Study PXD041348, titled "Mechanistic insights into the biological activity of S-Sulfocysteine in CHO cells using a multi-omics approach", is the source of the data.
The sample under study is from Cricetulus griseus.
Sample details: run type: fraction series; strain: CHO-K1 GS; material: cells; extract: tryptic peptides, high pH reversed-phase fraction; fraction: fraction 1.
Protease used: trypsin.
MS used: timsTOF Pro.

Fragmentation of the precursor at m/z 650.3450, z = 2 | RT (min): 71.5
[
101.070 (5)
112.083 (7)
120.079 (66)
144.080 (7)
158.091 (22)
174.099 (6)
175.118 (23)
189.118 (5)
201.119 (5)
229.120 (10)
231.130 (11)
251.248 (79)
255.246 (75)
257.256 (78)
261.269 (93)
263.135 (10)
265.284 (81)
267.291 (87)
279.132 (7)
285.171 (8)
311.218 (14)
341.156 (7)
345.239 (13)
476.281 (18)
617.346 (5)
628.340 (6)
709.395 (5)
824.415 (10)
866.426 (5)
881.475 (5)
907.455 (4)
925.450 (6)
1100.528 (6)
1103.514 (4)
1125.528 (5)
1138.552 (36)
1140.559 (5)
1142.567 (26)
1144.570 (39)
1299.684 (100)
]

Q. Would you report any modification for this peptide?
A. Yes, modified as follows: a TMTpro tag on the N-terminus.

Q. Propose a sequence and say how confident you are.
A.
1. [+304.2071]-EFQDTSLR | 98%

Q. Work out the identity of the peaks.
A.
  101.070 imm. Q
  120.079 imm. F
  158.091 y(1)-NH3
  175.118 y(1)
  476.281 y(4)
  709.395 b(3)
  824.415 b(4)
  866.426 y(7)
  907.455 b(5)-H2O
  925.450 b(5)
  1299.684 parent

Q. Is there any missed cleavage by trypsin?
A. The peptide contains none.

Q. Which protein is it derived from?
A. TBC1 domain family member 1 (LOC100755731, A0A8C2LNG2), residues 242 to 249 (not unique: other genes encoding it, 1).

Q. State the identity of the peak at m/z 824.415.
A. At m/z 824.415: b(4), corresponding to the first 4 residues (EFQD), charge 1+.